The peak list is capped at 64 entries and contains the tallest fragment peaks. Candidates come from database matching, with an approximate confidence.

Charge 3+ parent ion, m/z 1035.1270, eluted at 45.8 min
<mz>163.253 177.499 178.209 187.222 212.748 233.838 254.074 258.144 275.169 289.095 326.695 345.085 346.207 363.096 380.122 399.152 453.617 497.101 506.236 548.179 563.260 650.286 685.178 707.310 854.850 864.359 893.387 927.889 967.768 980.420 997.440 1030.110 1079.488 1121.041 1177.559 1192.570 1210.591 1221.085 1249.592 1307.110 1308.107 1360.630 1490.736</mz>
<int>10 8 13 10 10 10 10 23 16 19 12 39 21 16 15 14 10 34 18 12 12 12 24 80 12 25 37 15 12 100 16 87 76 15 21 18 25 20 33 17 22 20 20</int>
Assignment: DSC(+57.02)QGDSGGPVVC(+57.02)SGKLQGIVSWGSGC(+57.02)AQK plus a sodium ion in place of a proton (+21.982 Da), site not determined - 0.90
Protein match: Serine protease 1 (PRSS1, P00760); Residues: 194-223; Protein's organism: Bos taurus
Matched peaks:
ion	m/z
y2 +QK	275.169
y3 +A	346.207
y4 +C(+57.02)	506.236
y5 +G	563.260
y6 +S	650.286
y7 +G	707.310
y8 +W	893.387
y9 +S	980.420
y10 +V	1079.488
y11 +I	1192.570
y12 +G	1249.592
y14 +LQ	1490.736
y26++	1307.110
y28+++ +C(+57.02)Q	967.768
b3 +DSC(+57.02)	363.096
b5 +QG	548.179
b6 +D(+21.98)	685.178
b18++	927.889
y2-NH3	258.144
y13-NH3	1360.630
b3-H2O	345.085
b17-H2O++	854.850
int(C(+57.02)Q)	289.095

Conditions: The sample under study is from Mycolicibacterium smegmatis. Anti-FLAG M2 resin immunoprecipitation from lysates, elution with 3x FLAG peptide, tryptic digestion; nanoLC on Acclaim PepMap100 50 cm column coupled to Orbitrap Fusion Lumos, label-free. Conditions of this sample: material: cells; genotype: CarD-FLAG; treatment: anhydrotetracycline induction; dose: 1 ng/mL anhydrotetracycline; time: stationary phase (24 h); medium: Middlebrook 7H9 with 0.2% glycerol and 0.05% Tween 80; extract: anti-FLAG immunoprecipitation eluate. The digesting enzyme was trypsin. Spectra were acquired by HCD fragmentation; the instrument was Orbitrap Fusion Lumos.